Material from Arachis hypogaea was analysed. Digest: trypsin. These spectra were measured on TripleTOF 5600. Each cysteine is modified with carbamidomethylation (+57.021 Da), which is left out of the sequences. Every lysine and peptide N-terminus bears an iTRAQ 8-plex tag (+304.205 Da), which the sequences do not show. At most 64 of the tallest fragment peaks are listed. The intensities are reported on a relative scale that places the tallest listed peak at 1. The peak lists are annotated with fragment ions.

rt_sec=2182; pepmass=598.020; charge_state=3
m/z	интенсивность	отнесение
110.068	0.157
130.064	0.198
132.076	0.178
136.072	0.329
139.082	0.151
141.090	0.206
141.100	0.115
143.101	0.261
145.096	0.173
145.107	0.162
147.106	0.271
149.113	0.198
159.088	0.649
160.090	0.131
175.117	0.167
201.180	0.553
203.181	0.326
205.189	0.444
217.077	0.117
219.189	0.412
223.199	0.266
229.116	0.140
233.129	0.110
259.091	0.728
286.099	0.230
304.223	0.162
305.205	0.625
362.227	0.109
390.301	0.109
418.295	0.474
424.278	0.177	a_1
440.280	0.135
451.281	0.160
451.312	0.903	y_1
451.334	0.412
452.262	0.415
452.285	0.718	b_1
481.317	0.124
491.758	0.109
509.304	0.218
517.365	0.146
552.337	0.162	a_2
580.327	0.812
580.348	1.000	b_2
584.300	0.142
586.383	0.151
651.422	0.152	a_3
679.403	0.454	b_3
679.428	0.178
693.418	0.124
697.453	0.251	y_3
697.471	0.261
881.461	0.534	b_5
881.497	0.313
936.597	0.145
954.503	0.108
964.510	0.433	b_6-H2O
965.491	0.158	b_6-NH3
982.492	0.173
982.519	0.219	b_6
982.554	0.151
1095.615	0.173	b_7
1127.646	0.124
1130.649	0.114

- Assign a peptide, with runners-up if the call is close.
  FQVSDTLVFK, secure

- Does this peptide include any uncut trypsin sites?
  Zero missed sites.

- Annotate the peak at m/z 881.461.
  The ion b_5 accounts for m/z 881.461: the first 5 residues (FQVSD), charge 1+.

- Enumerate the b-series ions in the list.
  b1, b2, b3, b5, b6 and b7.

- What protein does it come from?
  Phytocyanin domain-containing protein (Ahy_A08g040283, A0A445BYP8), residues 57 to 66 (other genes whose proteins hold it: 1).